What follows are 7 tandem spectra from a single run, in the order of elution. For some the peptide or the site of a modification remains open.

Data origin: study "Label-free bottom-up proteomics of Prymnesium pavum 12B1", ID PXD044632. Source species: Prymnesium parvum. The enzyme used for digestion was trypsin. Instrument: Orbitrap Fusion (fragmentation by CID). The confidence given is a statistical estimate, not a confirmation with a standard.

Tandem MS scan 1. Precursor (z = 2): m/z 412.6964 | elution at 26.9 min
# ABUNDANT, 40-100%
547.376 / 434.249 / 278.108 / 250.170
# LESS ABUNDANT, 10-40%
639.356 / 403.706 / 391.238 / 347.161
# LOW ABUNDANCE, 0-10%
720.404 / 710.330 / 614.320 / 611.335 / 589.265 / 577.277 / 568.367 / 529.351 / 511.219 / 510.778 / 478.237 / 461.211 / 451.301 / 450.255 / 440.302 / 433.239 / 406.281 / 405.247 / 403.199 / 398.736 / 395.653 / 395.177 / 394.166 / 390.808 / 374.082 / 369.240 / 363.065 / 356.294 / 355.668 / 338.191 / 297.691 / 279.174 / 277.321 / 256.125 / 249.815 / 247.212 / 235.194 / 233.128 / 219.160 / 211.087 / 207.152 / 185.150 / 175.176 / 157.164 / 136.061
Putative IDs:
#1 NYLSGDR [98%]
Precursor mass error: -5.1 ppm | Backbone bonds with an ion: 3 of 6 | Taxon: Prymnesium parvum | Neutral mass: 823.378 Da
Ions assigned:
y3: 347.161
y6: 710.330
y6 2+: 355.668
b2: 278.108

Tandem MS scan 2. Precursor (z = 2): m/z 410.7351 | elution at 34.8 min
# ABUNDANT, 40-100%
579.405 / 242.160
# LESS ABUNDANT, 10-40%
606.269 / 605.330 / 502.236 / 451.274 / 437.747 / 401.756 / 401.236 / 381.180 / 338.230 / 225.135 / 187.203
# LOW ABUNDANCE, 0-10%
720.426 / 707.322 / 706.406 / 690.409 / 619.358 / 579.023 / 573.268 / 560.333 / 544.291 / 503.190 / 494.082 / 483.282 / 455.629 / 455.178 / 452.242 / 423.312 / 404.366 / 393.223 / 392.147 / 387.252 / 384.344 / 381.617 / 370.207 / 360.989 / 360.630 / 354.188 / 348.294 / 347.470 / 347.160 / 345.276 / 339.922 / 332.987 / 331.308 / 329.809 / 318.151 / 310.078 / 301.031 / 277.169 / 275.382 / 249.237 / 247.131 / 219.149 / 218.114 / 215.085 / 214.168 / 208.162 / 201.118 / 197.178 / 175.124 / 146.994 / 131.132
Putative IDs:
#1 LGAQLYR [80%]
#2 GGVGVLYR [5%]
Another sequence also explains some of the peaks.
Neutral mass: 819.456 Da
Ions assigned for the first candidate:
y1: 175.124
y3: 451.274
y6 2+: 354.188
b4: 370.207
b5: 483.282

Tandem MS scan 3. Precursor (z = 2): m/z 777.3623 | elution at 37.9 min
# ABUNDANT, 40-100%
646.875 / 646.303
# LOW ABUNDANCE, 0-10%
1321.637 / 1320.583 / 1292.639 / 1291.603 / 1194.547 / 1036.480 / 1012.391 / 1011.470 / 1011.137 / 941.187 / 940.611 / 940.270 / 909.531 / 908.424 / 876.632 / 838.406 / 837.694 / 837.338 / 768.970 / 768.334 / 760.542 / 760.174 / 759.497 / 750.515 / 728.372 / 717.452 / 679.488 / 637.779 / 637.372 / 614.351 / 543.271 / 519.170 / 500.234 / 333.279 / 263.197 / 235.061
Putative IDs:
#1 VYPGTQASAC[+57.0215]GEVSK [90%]
Precursor mass error: -5.9 ppm | Backbone bonds with an ion: 5 of 14 | Taxon: Prymnesium parvum | Neutral mass: 1552.710 Da
Ions assigned:
y9: 908.424
y10: 1036.480
y12: 1194.547
y13: 1291.603
b13: 1320.583
y13-NH3 2+: 637.779

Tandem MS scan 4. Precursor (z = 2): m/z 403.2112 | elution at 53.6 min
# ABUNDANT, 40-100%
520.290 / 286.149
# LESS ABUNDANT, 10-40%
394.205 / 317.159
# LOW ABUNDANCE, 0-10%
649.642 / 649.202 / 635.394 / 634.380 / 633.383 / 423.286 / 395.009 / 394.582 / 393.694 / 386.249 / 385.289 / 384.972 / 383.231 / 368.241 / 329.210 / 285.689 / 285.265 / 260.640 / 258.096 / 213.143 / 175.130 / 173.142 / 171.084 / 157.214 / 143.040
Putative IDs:
#1 GDIPFTR [55%]
#2 something else [45%]
Neutral mass: 804.408 Da
Ions assigned:
y4: 520.290
y4 2+: 260.640
y5: 633.383
b3: 286.149
parent-H2O 2+: 394.205

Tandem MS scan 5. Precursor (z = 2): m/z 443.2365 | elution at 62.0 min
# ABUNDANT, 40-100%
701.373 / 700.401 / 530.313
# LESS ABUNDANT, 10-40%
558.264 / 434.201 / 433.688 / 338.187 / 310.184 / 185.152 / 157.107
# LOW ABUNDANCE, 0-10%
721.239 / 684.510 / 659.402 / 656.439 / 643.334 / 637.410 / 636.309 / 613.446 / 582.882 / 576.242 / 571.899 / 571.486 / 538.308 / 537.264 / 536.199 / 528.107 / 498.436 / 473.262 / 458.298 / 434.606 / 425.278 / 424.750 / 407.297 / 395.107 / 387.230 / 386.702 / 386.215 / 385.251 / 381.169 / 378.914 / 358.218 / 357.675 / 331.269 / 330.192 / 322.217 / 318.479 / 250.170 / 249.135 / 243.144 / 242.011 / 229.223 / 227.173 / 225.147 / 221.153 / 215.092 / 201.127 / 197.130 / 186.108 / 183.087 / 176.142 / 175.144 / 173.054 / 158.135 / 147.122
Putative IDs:
#1 ELLGYYK [90%]
Precursor mass error: -6.7 ppm | Backbone bonds with an ion: 2 of 6 | Taxon: Prymnesium parvum | Neutral mass: 884.458 Da
Ions assigned:
y2: 310.184
y5: 643.334

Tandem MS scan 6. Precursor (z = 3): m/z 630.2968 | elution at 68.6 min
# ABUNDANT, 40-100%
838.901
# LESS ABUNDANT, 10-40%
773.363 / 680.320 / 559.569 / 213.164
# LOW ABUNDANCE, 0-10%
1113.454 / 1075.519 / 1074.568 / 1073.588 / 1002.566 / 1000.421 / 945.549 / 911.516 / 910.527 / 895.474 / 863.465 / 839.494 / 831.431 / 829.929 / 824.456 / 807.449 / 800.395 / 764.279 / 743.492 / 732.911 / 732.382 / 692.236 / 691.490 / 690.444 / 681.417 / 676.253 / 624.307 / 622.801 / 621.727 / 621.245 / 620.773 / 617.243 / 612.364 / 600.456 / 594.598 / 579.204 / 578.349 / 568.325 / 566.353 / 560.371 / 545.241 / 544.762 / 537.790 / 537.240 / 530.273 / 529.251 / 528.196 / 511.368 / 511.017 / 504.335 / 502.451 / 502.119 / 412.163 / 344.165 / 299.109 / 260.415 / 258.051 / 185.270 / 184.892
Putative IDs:
#1 VIMWDSGNSVGDVSGHTK [90%]
Precursor mass error: -5.3 ppm | Backbone bonds with an ion: 5 of 17 | Taxon: Prymnesium parvum | Neutral mass: 1887.869 Da
Ions assigned:
y8: 800.395
y13 2+: 622.801
y14 2+: 680.320
y15 2+: 773.363
y16 2+: 838.901
b2: 213.164
b4: 530.273
parent-H2O 3+: 624.307

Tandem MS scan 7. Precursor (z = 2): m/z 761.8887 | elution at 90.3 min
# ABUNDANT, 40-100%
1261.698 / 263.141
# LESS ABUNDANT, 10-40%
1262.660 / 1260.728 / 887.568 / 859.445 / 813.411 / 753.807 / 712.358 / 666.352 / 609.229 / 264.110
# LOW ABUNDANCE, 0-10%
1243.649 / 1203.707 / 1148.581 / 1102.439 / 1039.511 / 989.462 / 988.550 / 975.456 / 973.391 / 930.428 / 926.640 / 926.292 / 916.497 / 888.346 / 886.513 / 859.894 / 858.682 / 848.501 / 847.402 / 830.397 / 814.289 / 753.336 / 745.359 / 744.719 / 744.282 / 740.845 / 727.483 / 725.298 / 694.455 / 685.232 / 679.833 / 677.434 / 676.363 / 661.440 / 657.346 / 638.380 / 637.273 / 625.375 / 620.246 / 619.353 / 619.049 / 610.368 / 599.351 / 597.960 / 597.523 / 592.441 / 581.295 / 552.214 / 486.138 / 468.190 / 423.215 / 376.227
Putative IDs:
#1 YVSDATPIKGDIPF [90%]
Precursor mass error: -5.7 ppm | Backbone bonds with an ion: 4 of 13 | Taxon: Prymnesium parvum | Neutral mass: 1521.763 Da
Ions assigned:
y3: 376.227
y6: 676.363
y8: 886.513
b2: 263.141
b6: 637.273
b8: 847.402
b12-NH3: 1243.649